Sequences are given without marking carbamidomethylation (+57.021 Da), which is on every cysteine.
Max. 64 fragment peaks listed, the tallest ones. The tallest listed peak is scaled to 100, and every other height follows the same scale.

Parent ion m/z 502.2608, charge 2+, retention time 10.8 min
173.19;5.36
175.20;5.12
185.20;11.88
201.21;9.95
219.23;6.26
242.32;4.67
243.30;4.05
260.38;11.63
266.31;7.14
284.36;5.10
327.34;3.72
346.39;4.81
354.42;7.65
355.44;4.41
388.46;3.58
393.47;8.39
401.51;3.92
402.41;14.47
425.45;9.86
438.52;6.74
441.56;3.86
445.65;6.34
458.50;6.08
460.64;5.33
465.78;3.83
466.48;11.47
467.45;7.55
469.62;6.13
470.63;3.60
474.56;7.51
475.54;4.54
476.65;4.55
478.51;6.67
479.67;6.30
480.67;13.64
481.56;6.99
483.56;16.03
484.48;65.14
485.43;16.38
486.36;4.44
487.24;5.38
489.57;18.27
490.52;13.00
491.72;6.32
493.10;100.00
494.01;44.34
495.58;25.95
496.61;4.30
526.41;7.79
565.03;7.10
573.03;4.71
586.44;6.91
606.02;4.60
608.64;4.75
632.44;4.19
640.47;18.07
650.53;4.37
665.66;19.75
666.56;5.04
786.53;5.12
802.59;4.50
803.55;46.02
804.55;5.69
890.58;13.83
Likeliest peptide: LSYNTASNK[Label:13C(6)]
Confidence: 0.99
Other contenders: none
PTMs: a heavy SILAC label on K9 | Precursor error: -0.7 ppm | Cleavages seen: 6 of 8 | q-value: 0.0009 | Species: Homo sapiens | Precursor neutral mass: 1002.507 Da | Stretches of unproven order: S7-K9
Peaks accounted for: 354.42 (y3), 425.45 (y4), 526.41 (y5), 640.47 (y6), 803.55 (y7), 402.41 (y7^2), 890.58 (y8), 201.21 (b2), 650.53 (b6), 786.53 (y7-NH3), 393.47 (y7-H2O^2), 346.39 (b3-H2O), 632.44 (b6-H2O), 173.19 (a2), 493.10 (precursor-H2O^2), 804.55 (y7 iso1)

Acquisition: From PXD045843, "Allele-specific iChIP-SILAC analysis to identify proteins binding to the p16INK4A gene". Species: Homo sapiens. Conditions of this sample: strain: HCT116; material: cells; treatment: anti-FLAG immunoprecipitation (iChIP of p16INK4A locus). The digest was prepared with trypsin. The mass spectrometer used was LTQ Orbitrap Velos, with CID as the fragmentation method. Low-resolution MS/MS; allow 0.5 m/z on fragment masses.